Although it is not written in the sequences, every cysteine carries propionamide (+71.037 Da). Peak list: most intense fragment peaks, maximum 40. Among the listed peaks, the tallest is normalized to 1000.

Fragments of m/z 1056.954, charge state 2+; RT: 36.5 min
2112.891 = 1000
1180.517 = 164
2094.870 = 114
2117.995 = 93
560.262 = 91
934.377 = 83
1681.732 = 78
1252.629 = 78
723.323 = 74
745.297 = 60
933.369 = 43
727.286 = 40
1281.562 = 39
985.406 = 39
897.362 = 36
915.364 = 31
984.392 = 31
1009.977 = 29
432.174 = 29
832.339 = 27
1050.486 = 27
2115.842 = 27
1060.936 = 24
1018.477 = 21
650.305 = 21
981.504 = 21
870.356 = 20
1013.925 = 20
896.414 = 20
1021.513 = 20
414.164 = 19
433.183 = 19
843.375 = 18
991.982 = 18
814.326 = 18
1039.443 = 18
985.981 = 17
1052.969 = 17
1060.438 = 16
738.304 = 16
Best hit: TDTNPSESTPVSCYPCNR (strong, 90%)
Molecular formula: C85H133N25O34S2
Matched intensity: 69%
From protein: GRB2-associated and regulator of MAPK protein 1 (GAREM1, Q9H706)
Position in protein: 583-600
Residues whose order the peaks leave open: T1-N4, P5-E7, P10-V11, P15-R18
Assigned peaks: 560.262 [y4], 723.323 [y5], 897.362 [y6], 984.392 [y7], 1180.517 [y9], 1281.562 [y10], 1681.732 [y14], 432.174 [b4], 745.297 [b7], 832.339 [b8], 933.369 [b9], 414.164 [b4-H2O], 727.286 [b7-H2O], 814.326 [b8-H2O], 915.364 [b9-H2O], 2112.891 [precursor]

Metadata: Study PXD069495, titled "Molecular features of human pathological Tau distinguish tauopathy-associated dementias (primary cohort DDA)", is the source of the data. Taxon: Homo sapiens. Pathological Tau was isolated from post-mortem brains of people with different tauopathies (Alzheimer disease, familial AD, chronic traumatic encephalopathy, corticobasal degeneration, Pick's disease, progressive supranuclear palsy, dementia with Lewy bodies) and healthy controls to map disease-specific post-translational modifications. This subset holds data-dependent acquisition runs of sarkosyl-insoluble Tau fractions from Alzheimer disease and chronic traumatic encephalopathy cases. Sample conditions: material: cerebral cortex; clinical group: chronic traumatic encephalopathy; extract: sarkosyl-insoluble fraction. Enzyme: trypsin. Tandem mass spectra were obtained on timsTOF Pro.